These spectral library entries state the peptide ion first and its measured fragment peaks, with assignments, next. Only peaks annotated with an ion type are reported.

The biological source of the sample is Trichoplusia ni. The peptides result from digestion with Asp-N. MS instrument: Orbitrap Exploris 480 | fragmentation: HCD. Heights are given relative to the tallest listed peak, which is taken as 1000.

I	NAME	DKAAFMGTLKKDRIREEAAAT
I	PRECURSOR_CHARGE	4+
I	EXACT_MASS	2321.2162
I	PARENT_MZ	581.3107
No.	mass/charge	int	ion
1	120.066	668	y1
2	120.081	570	imm F
3	143.082	159	internal AA
4	191.103	121	y2
5	226.118	407	b2-H2O
6	227.103	93	b2-NH3
7	244.129	287	b2
8	297.157	128	b3-H2O
9	386.204	81	b4
10	533.274	160	b5
11	553.647	89	y15^3
12	576.810	86	p-H2O^4
13	630.341	201	y11^2
14	646.350	359	y17^3
15	670.030	123	y18^3
16	670.364	276	y18^3 13C
17	687.708	159	b18^3
18	693.707	378	y19^3
19	694.385	350	y12^2
20	711.384	206	b19^3
21	735.061	109	b20^3
22	750.930	163	y13^2
23	820.955	109	y15-H2O^2
24	829.964	1000	y15^2
25	886.485	93	y16-H2O^2
26	886.977	157	y16-NH3^2
27	895.485	948	y16^2
28	931.016	165	b16^2
29	969.016	293	y17^2
$$$$
How sure: 99%